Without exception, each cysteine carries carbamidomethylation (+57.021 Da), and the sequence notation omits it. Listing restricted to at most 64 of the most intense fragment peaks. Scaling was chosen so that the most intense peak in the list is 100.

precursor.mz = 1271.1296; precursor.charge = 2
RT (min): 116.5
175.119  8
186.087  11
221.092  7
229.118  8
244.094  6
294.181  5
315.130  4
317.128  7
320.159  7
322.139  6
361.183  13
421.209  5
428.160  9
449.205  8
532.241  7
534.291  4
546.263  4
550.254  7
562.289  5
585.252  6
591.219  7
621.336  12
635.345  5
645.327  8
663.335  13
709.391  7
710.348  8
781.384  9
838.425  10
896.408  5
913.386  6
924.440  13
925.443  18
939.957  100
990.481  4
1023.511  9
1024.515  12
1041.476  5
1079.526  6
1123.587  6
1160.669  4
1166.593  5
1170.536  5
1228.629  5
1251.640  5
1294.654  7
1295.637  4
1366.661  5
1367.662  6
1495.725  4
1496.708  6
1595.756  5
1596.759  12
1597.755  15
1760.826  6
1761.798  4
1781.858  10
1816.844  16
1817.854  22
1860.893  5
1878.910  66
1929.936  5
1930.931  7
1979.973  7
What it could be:
#1 GYVELTPPCMVQTQVEGGSTLFK [high, 90%]
PTMs: only the fixed ones
Precursor error: +6.1 ppm
Bond coverage: 11 of 22
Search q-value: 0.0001
From protein: Asparagine--tRNA ligase, cytoplasmic (NEMVEDRAFT_v1g184858, A7S2H8)
Residues: 282-304
Taxon: Nematostella vectensis
Observed mass: 2540.245 Da
Order taken from the database: G1-Y2, P8-V11, T13-V15, G17-L21, F22-K23
Matched peaks: 221.09 [b2] | 229.12 [int. VE] | 244.09 [int. EGG] | 294.18 [y2] | 320.16 [b3] | 421.21 [a4] | 449.21 [b4] | 534.29 [a5] | 562.29 [b5] | 585.25 [int. PPCMV] | 635.35 [y6-17] | 645.33 [b6-18] | 663.34 [b6] | 709.39 [y7] | 838.43 [y8] | 939.96 [y17(2+)] | 990.48 [y18(2+)] | 1166.59 [y11] | 1294.65 [y12] | 1781.86 [y16] | 1860.89 [y17-18] | 1878.91 [y17] | 1979.97 [y18]

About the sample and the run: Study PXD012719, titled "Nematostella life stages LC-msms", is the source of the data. The sample was taken from Nematostella vectensis. The protease here was trypsin. Fragment spectra were generated by HCD and measured on Q Exactive.